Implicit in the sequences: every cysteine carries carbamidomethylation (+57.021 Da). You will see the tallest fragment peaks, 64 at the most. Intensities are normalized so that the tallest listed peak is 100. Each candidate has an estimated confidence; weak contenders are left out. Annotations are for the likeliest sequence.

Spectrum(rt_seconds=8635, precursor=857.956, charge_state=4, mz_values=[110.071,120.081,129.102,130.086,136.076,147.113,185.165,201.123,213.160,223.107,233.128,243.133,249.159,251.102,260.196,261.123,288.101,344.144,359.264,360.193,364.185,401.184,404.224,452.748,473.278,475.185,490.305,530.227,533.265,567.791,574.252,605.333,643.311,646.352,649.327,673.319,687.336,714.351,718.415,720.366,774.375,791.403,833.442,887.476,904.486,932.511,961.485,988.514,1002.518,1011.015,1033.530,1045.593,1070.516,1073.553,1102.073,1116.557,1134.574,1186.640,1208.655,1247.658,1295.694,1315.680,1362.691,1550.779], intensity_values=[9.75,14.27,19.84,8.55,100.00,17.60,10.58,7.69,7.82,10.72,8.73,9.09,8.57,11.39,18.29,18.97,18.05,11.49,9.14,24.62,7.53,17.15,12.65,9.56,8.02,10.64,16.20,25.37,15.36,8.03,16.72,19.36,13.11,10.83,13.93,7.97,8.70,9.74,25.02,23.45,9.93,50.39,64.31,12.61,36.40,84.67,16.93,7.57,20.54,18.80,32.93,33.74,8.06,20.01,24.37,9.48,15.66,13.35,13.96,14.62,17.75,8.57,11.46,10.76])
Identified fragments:
* 129.10 = y1-H2O
* 130.09 = y1-NH3
* 136.08 = imm Y
* 147.11 = y1
* 185.17 = int VI-CO
* 201.12 = int IS
* 213.16 = int VI
* 223.11 = int SY-CO
* 233.13 = int PY-CO
* 243.13 = int LE
* 251.10 = int SY
* 260.20 = y2
* 261.12 = int PY
* 344.14 = int DLD
* 359.26 = y3
* 360.19 = int PYV
* 364.19 = int ISY
* 452.75 = b8++
* 473.28 = y4-NH3
* 475.19 = int DLDM
* 490.31 = y4
* 567.79 = b10++
* 605.33 = y5
* 649.33 = b5
* 718.42 = y6
* 720.37 = b6
* 774.38 = b7-NH3
* 791.40 = b7
* 833.44 = y7
* 904.49 = b8
* 932.51 = y8
* 961.49 = b17++
* 1011.02 = b18++
* 1033.53 = b9
* 1045.59 = y9
* 1102.07 = b20-H2O++
* 1116.56 = b10-H2O
* 1134.57 = b10
* 1208.66 = y10
* 1247.66 = b11
* 1295.69 = y11
* 1362.69 = b12
Top candidate: DRTYLAALETLDNGKPYVISYLVDLDMVLK, probability 99%
Modifications: none; Formula: C156H250N36O48S; Share of listed intensity explained: 75%; Bonds covered: 21 of 29; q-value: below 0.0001; Protein: Aldehyde dehydrogenase, mitochondrial (Aldh2, P47738); Location: 117-146; Species: Mus musculus; Order not fixed by the main ion series: D1-L5, N13-Y17

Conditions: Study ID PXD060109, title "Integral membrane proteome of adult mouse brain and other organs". Sample origin: Mus musculus. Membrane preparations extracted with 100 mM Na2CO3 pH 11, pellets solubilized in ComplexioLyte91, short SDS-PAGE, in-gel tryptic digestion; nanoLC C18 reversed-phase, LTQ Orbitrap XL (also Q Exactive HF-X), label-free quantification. Conditions of this sample: genotype: wild type; material: lung; extract: integral membrane fraction (carbonate-extracted); time: adult. Digestion protease: trypsin.